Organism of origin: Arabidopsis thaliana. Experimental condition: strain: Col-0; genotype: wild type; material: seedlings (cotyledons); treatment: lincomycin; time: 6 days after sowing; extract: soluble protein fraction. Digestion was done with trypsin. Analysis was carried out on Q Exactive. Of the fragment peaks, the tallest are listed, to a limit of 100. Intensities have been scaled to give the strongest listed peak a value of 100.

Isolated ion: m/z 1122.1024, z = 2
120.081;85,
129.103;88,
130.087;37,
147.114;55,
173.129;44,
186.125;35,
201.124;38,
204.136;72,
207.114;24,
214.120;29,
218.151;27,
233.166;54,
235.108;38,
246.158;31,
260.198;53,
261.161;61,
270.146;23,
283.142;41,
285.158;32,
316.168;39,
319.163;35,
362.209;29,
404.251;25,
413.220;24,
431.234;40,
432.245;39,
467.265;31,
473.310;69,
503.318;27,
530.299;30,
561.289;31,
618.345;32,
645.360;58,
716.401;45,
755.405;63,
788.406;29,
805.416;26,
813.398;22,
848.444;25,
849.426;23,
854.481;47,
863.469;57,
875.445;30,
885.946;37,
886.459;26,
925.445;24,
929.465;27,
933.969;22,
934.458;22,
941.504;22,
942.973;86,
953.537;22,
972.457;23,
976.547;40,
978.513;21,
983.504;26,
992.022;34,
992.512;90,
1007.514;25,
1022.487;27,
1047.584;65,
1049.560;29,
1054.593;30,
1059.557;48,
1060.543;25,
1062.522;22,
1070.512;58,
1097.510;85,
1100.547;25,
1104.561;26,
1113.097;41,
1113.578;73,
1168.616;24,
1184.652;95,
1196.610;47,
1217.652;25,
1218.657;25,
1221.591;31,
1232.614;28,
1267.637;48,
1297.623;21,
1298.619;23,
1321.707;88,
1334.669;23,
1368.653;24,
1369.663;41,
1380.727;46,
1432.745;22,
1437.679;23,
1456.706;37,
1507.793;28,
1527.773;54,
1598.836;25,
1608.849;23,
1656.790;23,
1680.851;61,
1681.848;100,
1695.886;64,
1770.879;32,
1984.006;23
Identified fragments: 147.114 = y1 +K, 260.198 = y2 +I, 473.310 = y4 +NV, 645.360 = y6 +GD, 716.401 = y7 +A, 863.469 = y8 +F, 976.547 = y9 +L, 1047.584 = y10 +A, 1184.652 = y11 +H, 1321.707 = y12 +H, 1507.793 = y14 +SV, 1608.849 = y15 +T, 1695.886 = y16 +S, 848.444 = y16(2+), 941.504 = y18(2+) +SV, 992.022 = y19(2+) +T, 261.161 = b2 +FL, 362.209 = b3 +T, 1059.557 = b10, 1196.610 = b11 +H, 1267.637 = b12 +A, 1380.727 = b13 +L, 1527.773 = b14 +F, 1598.836 = b15 +A, 1770.879 = b17 +GD, 885.946 = b17(2+), 942.973 = b18(2+) +N, 1984.006 = b19 +V, 992.512 = b19(2+), 129.103 = y1-18, 130.087 = y1-17, 431.234 = b4-18, 530.299 = b5-18, 805.416 = b8-18, 755.405 = b14-18(2+), 933.969 = b18-18(2+), 934.458 = b18-17(2+), 983.504 = b19-18(2+), 233.166 = a2, 1168.616 = a11, 1113.097 = p-18(2+), 1113.578 = p-17(2+), 186.125 = internal NV-28, 214.120 = internal NV, 120.081 = imm F
Possible peptides: {"FLTSVSTSVHHALFAGDNVIK": "firm"}
PTMs: none | Mass error: +7.0 ppm | Share of listed intensity explained: 54% | Backbone bonds with an ion: 16 of 20